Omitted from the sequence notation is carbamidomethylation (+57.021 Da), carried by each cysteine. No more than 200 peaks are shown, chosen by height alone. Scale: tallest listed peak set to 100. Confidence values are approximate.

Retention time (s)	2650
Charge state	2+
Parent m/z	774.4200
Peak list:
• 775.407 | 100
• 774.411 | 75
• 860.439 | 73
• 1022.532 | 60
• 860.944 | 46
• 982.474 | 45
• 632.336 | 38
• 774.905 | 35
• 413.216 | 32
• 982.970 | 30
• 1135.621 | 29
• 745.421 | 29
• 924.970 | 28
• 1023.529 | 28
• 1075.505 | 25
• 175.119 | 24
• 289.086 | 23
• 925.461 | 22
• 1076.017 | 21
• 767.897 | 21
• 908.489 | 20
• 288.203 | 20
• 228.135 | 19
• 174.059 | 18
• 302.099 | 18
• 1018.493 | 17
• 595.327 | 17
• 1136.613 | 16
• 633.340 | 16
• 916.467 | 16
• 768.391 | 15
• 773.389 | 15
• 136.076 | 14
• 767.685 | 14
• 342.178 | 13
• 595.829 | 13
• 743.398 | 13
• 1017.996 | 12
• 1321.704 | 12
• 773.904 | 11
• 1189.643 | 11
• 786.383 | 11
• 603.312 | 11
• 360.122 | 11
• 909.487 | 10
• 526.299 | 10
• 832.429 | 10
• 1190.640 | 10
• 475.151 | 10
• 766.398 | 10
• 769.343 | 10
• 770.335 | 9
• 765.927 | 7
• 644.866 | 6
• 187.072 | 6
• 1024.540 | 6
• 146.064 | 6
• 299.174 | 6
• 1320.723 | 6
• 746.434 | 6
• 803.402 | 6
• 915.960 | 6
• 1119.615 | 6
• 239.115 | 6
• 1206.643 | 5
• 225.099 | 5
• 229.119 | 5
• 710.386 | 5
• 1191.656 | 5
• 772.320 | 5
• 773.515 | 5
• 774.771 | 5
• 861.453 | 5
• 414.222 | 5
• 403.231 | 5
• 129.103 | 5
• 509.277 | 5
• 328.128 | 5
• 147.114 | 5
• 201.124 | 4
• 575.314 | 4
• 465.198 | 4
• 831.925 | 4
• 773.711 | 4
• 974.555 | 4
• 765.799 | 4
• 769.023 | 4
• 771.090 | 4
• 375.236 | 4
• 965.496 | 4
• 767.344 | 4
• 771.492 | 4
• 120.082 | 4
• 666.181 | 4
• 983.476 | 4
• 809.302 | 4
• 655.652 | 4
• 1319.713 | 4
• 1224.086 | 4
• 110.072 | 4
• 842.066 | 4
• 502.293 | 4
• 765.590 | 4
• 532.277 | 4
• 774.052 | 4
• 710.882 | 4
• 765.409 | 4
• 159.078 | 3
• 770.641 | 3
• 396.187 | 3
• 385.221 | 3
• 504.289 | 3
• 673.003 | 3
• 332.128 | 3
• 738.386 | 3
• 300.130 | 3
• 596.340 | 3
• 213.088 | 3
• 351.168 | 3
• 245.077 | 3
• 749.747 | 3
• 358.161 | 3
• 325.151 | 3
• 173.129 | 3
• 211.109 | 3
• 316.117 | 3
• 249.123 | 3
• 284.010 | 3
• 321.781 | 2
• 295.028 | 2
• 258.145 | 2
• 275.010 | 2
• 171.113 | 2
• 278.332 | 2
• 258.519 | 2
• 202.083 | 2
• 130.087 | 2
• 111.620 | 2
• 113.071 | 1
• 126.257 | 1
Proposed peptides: {"INNAINYLGAESLR": "confident"}
Elemental formula: C67H110N20O22 | Precursor mass error: +9.7 ppm | Protein's organism: Homo sapiens | Residues the ladder does not order: I1-N2, A10-E11
Matched peaks: 175.12 (y1), 288.20 (y2), 375.24 (y3), 575.31 (y5), 632.34 (y6), 745.42 (y7), 908.49 (y8), 1022.53 (y9), 1135.62 (y10), 1206.64 (y11), 228.14 (b2), 342.18 (b3), 413.22 (b4), 526.30 (b5), 803.40 (b7), 211.11 (b2-NH3), 325.15 (b3-NH3), 396.19 (b4-NH3), 509.28 (b5-NH3), 786.38 (b7-NH3), 385.22 (a4), 775.41 (a7), 765.41 (p-H2O++), 774.41 (p++), 299.17 (int. NAI), 300.13 (int. NNA), 136.08 (imm Y), 414.22 (b4 13C), 633.34 (y6 13C), 909.49 (y8 13C), 1023.53 (y9 13C), 1024.54 (y9 13C2)

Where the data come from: The sample under study is from Homo sapiens. The experiment used HCD for fragmentation.